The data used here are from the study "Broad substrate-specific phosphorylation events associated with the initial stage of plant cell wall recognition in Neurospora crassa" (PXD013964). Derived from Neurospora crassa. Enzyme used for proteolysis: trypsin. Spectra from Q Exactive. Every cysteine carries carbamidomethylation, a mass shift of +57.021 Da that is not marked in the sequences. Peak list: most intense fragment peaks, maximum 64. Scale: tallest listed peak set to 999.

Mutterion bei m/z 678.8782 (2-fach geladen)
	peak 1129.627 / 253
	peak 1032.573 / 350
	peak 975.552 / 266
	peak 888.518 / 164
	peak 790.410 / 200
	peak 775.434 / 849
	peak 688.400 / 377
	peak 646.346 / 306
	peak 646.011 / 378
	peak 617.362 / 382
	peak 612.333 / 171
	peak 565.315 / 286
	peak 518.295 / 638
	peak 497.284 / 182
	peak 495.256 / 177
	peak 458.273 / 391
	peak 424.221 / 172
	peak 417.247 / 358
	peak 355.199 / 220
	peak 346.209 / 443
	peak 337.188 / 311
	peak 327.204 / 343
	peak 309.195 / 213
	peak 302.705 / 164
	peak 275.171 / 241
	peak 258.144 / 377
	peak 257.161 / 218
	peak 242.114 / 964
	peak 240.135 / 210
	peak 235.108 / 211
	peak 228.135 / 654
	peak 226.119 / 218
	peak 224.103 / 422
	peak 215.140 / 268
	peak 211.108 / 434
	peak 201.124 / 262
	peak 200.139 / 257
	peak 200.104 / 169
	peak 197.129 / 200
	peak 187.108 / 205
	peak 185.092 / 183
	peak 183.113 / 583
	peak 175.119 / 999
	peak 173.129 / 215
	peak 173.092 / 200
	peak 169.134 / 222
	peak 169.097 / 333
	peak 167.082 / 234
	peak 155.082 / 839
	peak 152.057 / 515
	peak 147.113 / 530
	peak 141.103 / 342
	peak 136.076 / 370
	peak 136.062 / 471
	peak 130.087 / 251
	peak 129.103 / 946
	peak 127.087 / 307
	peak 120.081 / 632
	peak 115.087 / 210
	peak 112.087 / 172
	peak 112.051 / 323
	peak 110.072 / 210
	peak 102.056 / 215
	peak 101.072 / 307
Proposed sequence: LNPGSLSAVTAAQK - 99%
Calculated mass: 1355.7409 Da | Precursor mass error: +0.7 ppm | Bonds covered: 12 of 13 | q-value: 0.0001 | Protein: Probable electron transfer flavoprotein subunit alpha (NCU08004, Q7RVY2) | Species: Neurospora crassa | Precursor neutral mass: 1355.742 Da | Order not shown by the fragments: L1-N2
What each peak is: 147.113 y1; 275.171 y2; 346.209 y3; 417.247 y4; 518.295 y5; 617.362 y6; 688.400 y7; 775.434 y8; 888.518 y9; 975.552 y10; 1032.573 y11; 1129.627 y12; 565.315 y12^2; 228.135 b2; 129.103 y1-H2O; 130.087 y1-NH3; 257.161 y2-H2O; 258.144 y2-NH3; 211.108 b2-NH3; 200.139 a2; 224.103 internal PGS-H2O; 242.114 internal PGS; 355.199 internal PGSL; 101.072 Imm-Q